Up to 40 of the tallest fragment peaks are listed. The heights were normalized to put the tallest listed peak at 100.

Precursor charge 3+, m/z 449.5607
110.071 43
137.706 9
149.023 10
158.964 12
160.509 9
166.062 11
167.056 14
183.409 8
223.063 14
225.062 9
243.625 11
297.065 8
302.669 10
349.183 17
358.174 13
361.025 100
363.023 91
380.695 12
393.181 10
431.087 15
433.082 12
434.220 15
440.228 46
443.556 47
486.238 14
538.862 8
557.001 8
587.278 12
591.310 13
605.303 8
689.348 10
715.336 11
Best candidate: (+27.99)-HGRPGVGATHSSR (weak)
Neutral mass: 1345.660 Da
Peak labels:
* 349.183 = y3
* 486.238 = y4
* 243.625 = y4^2+
* 587.278 = y5
* 715.336 = y7
* 358.174 = y7^2+
* 591.310 = y12^2+
* 166.062 = b1
* 689.348 = b7
* 380.695 = b8^2+
* 443.556 = prec-18^3+
* 110.071 = immonium H

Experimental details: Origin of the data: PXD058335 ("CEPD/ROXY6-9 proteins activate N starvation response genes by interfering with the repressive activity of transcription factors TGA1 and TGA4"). The sample was taken from Arabidopsis thaliana. Conditions of this sample: strain: Col-0; material: root; treatment: biotin 150 µM, 1 h; extract: streptavidin pull-down of biotinylated proteins. The proteins had been digested by trypsin. The instrument used was Q Exactive HF. Fragments with a clear isotope pattern were recalculated as singly charged ions.